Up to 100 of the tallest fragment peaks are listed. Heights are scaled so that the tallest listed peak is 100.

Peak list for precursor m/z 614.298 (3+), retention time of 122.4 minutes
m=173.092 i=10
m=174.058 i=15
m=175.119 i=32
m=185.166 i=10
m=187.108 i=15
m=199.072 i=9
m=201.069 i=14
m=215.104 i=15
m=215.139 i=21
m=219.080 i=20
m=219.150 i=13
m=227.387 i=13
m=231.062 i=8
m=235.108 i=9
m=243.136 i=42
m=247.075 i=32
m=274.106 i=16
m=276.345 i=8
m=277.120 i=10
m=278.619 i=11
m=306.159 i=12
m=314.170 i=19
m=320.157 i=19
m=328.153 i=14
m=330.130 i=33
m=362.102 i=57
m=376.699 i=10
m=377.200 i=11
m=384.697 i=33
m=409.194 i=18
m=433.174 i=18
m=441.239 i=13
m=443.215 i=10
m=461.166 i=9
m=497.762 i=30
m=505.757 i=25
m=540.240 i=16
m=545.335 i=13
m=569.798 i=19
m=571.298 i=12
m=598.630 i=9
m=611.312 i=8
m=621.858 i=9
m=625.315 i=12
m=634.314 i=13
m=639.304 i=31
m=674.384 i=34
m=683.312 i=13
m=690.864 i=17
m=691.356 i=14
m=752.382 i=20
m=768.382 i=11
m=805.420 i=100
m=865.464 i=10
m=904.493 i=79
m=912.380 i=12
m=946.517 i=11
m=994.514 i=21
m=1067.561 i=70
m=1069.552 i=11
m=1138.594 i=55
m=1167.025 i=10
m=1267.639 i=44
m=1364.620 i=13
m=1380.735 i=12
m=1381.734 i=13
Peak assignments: 175.12 -> y1 +R, 545.34 -> y4 +EIK, 674.38 -> y5 +E, 805.42 -> y6 +M, 904.49 -> y7 +V, 1067.56 -> y8 +Y, 1138.59 -> y9 +A, 569.80 -> y9 2+, 1267.64 -> y10 +E, 1380.74 -> y11 +I, 690.86 -> y11 2+, 247.08 -> b2 +MD, 362.10 -> b3 +D, 461.17 -> b4 +V, 625.32 -> y10-H2O 2+, 219.08 -> a2, 433.17 -> a4, 187.11 -> int DV-CO, 215.10 -> int DV, 215.14 -> int IE-CO, 231.06 -> int DD, 235.11 -> int AY, 243.14 -> int IE, 314.17 -> int IEA, 330.13 -> int DDV, 443.22 -> int DDVI, 1381.73 -> y11 isotope
ID: MDDVIEAYVMEEIKR
Confidence: firm, 99%
Alternatives: nothing close
Mods: none | Elemental formula: C79H129N19O27S2 | Calculated monoisotopic mass: 1839.8747 Da | Backbone bonds with an ion: 11 of 14 | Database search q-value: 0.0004 | From protein: Translation initiation factor IF-2 (infB, Q04LW0) | Neutral mass: 1839.872 Da

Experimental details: The specimen is from Streptococcus pneumoniae D39. Digestion of the proteins employed trypsin. Spectrometer: Orbitrap Exploris 480.